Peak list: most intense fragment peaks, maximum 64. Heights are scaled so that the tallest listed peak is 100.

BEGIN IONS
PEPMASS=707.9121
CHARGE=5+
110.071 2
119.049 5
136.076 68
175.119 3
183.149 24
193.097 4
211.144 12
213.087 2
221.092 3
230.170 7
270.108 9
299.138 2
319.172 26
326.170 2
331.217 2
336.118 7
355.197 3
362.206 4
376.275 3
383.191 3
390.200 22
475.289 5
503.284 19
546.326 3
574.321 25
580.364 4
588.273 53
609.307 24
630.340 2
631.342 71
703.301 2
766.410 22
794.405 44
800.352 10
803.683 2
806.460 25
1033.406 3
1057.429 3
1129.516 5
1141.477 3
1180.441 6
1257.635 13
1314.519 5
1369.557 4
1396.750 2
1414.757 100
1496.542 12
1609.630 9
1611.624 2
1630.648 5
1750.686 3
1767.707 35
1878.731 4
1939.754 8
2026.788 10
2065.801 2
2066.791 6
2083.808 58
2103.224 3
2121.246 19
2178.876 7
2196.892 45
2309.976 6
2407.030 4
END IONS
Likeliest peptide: [TMT6plex]-C[Carbamidomethyl]LAGYYGDPIIGSGDHC[Carbamidomethyl]RPC[Carbamidomethyl]PC[Carbamidomethyl]PDGPDSGR
Match confidence: 99%
Also possible: none close
Molecular formula: C144[13C]4H224N43[15N]O49S4; Monoisotopic mass: 3534.5376 Da; Mass error: -3.8 ppm; Bonds covered: 20 of 29; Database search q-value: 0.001; Species: Homo sapiens; Stretches of unproven order: Y6-D8, G14-D15, C17-R18, P19-C20, P21-C22, G25-D27, S28-G29
Assigned peaks: 110.071: Imm-H; 136.076: Imm-Y; 175.119: y1; 183.149: internal PI-CO; 193.097: internal GY-CO; 211.144: internal PI; 213.087: internal DP; 221.092: internal GY; 230.170: cleaved tag; 270.108: internal GDP; 319.172: y3; 326.170: internal DPI; 336.118: internal YGD; 362.206: a1; 383.191: internal GDPI; 390.200: b1; 475.289: a2; 503.284: b2; 546.326: a3; 574.321: b3; 588.273: y6; 631.342: b4; 703.301: y7; 766.410: a5; 794.405: b5; 800.352: y8; 1033.406: y19-H2O++; 1057.429: y10; 1129.516: b8; 1314.519: y12; 1630.648: y14; 1750.686: y15-NH3; 1767.707: y15; 1939.754: y17; 2026.788: y18; 2065.801: y19-H2O; 2066.791: y19-NH3; 2083.808: y19; 2178.876: y20-H2O; 2196.892: y20; 2309.976: y21; 2407.030: y22

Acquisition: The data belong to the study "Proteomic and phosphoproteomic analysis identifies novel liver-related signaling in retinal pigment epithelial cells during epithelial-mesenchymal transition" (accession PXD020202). Sampled organism(s): Homo sapiens. Sample conditions: strain: hiPSC-derived retinal pigment epithelium (from IMR-90 fibroblast iPSCs); material: cells. Cleaved with trypsin. Acquired on Q Exactive. Note that fragments of known charge are reported as if singly charged.